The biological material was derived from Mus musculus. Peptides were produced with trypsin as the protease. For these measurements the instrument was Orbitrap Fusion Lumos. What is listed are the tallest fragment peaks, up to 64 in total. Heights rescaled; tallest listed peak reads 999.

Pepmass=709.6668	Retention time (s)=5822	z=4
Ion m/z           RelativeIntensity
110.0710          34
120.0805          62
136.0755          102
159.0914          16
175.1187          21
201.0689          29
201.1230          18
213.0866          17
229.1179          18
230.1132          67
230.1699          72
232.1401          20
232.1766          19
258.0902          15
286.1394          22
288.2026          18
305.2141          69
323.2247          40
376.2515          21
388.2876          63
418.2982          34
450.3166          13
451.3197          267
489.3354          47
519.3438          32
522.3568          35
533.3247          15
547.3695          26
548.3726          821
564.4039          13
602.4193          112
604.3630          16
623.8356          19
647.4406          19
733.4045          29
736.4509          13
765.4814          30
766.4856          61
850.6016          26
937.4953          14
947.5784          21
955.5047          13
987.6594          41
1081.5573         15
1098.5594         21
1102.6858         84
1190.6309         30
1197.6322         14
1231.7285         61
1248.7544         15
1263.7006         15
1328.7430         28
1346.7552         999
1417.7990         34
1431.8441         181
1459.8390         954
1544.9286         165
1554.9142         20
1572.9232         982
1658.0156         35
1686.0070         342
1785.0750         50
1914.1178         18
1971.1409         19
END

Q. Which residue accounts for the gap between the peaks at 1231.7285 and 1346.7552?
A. The difference is 115.0267, which corresponds to aspartate (D), residue mass 115.0269.

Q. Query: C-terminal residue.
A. Lysine (K)

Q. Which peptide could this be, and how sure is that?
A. (+304.21)-K(+304.21)LHDEDLLLVEGMSVPK(+304.21)
Conf.: firm, 98%
Also possible: none

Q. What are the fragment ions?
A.
y1: 451.3197
y2: 548.3726
y3: 647.4406
b2: 850.6016
b3: 987.6594
b4: 1102.6858
b5: 1231.7285
b6: 1346.7552
b7: 1459.8390
b8: 1572.9232
b9: 1686.0070
b10: 1785.0750
b11: 1914.1178
b12: 1971.1409
y11-H2O++: 736.4509
b6-H2O: 1328.7430
b8-H2O: 1554.9142
a7: 1431.8441
a8: 1544.9286
a9: 1658.0156
internal DL-CO: 201.1230
internal DL: 229.1179
internal VEG: 286.1394
H immonium: 110.0710
whole tag: 305.2141

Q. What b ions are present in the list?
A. b2, b3, b4, b5, b6, b7, b8, b9, b10, b11 and b12.

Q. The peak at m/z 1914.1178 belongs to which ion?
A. The signal at m/z 1914.1178 corresponds to b11, namely the first 11 residues (KLHDEDLLLVE), charge 1+.

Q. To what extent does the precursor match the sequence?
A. Compared with the calculated m/z (709.6672), the error amounts to -0.6 ppm.

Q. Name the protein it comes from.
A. Bifunctional UDP-N-acetylglucosamine 2-epimerase/N-acetylmannosamine kinase (Gne, Q91WG8), residues 602 to 618.